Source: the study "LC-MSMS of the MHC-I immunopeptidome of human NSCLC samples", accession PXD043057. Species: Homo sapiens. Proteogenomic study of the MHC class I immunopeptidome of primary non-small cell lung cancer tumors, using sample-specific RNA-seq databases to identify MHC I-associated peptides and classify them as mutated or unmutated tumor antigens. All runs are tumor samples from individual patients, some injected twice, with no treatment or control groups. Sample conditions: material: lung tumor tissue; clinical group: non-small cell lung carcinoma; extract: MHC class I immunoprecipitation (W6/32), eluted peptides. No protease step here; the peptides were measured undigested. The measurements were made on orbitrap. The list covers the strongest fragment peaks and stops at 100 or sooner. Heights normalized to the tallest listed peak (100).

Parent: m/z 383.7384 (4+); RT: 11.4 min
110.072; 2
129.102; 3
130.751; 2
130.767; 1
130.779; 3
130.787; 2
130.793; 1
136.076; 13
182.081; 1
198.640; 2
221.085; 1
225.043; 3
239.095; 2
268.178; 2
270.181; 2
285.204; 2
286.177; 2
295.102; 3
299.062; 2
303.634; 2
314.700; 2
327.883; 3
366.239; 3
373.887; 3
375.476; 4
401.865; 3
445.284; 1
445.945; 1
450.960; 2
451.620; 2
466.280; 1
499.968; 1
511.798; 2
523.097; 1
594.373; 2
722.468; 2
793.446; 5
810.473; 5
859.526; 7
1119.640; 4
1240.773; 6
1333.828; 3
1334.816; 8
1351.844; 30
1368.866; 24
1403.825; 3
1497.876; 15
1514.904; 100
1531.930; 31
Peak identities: 182.081 -> y1+ +Y; 466.280 -> y3+ +RK; 594.373 -> y4+ +K; 722.468 -> y5+ +K; 859.526 -> y6+ +H; 511.798 -> y7++ +Y; 1119.640 -> y8+ +P; 373.887 -> y8+++; 285.204 -> b2+ +KR; 810.473 -> b6+; 450.960 -> b10+++; 268.178 -> b2-NH3+; 198.640 -> b3-NH3++; 793.446 -> b6-NH3+; 1333.828 -> b10-NH3+; 1531.930 -> prec+; 110.072 -> H immonium; 136.076 -> Y immonium
Rank 1: KRKPYHKKRKY (prob. 0.99)
Monoisotopic mass: 1530.9259 Da | Precursor error: -0.9 ppm | Intensity explained: 27% | Backbone bonds with an ion: 8 of 10 | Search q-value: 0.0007 | Source protein: Small ribosomal subunit protein eS8 (RPS8, P62241) | Precursor neutral mass: 1530.924 Da